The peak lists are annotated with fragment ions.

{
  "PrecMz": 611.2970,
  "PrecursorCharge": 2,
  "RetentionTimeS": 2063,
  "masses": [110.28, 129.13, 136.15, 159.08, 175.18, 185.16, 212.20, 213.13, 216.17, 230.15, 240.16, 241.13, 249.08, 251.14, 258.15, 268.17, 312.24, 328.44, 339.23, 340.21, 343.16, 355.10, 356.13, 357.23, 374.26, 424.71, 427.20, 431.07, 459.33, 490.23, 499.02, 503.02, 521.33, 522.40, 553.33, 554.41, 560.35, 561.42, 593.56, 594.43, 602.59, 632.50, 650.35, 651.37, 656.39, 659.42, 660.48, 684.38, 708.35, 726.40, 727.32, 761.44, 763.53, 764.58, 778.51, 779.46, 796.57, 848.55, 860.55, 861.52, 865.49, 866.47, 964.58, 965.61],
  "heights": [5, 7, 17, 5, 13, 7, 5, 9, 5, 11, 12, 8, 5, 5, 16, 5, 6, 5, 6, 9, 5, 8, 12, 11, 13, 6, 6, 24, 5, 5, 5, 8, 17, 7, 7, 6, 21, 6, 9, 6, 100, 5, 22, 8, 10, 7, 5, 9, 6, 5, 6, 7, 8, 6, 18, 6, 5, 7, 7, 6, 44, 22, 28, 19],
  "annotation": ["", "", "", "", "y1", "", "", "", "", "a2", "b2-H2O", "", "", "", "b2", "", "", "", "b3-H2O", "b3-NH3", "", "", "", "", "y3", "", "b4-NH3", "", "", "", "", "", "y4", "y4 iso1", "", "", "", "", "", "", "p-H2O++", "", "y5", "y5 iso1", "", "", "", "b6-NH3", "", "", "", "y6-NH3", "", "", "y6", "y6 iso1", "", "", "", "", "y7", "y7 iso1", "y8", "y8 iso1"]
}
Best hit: QEVSQEFAQR (0.99)
Chemical formula: C51H80N16O19
Theoretical neutral mass: 1220.5786 Da
Precursor mass error: +0.7 ppm
Explained intensity: 55%
Measured neutral mass: 1220.579 Da
Order taken from the database: Q1-E2, A8-Q9

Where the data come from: The peptides result from digestion with trypsin. Fragmentation: HCD; instrument: Orbitrap Fusion. Low-resolution MS/MS; allow 0.5 m/z on fragment masses.